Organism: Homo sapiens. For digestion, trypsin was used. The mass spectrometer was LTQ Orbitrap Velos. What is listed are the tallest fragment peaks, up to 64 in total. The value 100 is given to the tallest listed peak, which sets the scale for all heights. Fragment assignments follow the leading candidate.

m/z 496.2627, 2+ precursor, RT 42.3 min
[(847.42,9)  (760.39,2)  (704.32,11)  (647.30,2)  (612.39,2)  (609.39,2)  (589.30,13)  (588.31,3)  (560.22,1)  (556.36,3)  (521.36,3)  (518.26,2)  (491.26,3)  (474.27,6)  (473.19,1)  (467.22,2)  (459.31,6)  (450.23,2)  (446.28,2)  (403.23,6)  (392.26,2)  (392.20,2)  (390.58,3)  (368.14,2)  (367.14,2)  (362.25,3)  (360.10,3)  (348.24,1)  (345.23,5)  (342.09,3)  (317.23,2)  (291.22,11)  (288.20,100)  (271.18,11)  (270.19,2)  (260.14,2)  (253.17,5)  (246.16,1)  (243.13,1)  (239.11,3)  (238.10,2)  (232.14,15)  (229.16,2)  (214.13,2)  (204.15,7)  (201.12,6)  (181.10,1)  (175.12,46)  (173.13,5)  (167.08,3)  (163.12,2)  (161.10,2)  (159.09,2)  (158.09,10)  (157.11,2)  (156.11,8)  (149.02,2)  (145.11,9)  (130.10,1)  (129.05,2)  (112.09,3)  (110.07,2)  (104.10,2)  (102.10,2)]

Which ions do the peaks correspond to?
288.20 y2; 175.12 y1; 232.14 b1; 589.30 b4; 271.18 y2-NH3; 704.32 b5; 158.09 y1-NH3; 204.15 a1; 474.27 b3; 403.23 y3; 345.23 b2; 360.10 internal EDD; 342.09 internal EDD-H2O; 112.09 R-NH3 immonium; 760.39 y6; 518.26 y4; 317.23 a2; 446.28 a3; 270.19 y2-H2O; 157.11 y1-H2O; 647.30 y5; 473.19 internal LEDD; 243.13 internal LE

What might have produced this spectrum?
[iTRAQ4plex]-SLEDDIR, probability 0.99

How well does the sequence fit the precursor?
Calculated m/z 496.2625 implies an error of +0.5 ppm.